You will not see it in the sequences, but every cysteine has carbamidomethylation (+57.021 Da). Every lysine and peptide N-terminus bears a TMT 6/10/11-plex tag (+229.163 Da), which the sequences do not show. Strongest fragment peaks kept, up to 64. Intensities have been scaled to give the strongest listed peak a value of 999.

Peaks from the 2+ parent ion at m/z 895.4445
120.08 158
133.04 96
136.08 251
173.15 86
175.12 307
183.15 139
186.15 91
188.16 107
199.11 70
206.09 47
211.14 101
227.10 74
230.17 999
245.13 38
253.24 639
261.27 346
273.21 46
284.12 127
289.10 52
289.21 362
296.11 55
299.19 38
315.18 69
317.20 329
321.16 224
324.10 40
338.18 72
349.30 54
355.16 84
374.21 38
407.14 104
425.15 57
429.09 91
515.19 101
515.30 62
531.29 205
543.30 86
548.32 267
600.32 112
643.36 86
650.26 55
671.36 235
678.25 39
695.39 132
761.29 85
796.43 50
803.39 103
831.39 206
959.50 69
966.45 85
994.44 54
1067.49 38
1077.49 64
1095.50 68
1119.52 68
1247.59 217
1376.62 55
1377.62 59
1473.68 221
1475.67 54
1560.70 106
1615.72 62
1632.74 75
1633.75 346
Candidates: {"SPEGACYTFPIYR": "very strong"}
PTMs: only the fixed ones
Calculated monoisotopic mass: 1788.8708 Da
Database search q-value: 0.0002
From protein: Arachidonate 15-lipoxygenase B-like (A0A3Q2GQK1)
Species: Cyprinodon variegatus
Fragment assignments: 230.17 whole tag; 289.21 a1; 317.20 b1; 175.12 y1; 548.32 y4; 136.08 imm Y; 671.36 b5; 321.16 y2-17; 1473.68 y12; 1247.59 y10; 831.39 b6; 531.29 y4-17; 120.08 imm F; 183.15 internal-PI-28; 695.39 y5; 284.12 internal-PEG; 600.32 b4; 407.14 internal-CYT-18; 803.39 a6; 211.14 internal-PI; 515.19 internal-PEGAC; 133.04 imm C(cam); 643.36 a5; 543.30 b3; 966.45 a7; 355.16 internal-PEGA; 227.10 internal-PE; 338.18 y2; 199.11 internal-PE-28; 959.50 y7; 1095.50 b8; 1077.49 b8-18; 515.30 a3; 1377.62 y11 isotope; 425.15 internal-CYT; 1376.62 y11; 296.11 internal-CY-28; 994.44 b7; 289.10 internal-GAC; 796.43 y6; 324.10 internal-CY; 678.25 internal-PEGACY; 374.21 internal-PIY; 245.13 internal-FP; 1067.49 a8

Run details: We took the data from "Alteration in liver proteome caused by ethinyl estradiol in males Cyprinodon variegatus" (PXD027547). The specimen is from Cyprinodon variegatus. Sample conditions: run type: fraction series; material: liver; sex: male; TMT mix: 5 ethinyl estradiol 100 ng/L pools and 5 solvent control (DMSO) pools; time: 7 days exposure. Digestion enzyme: trypsin. The data come from LTQ Orbitrap Elite.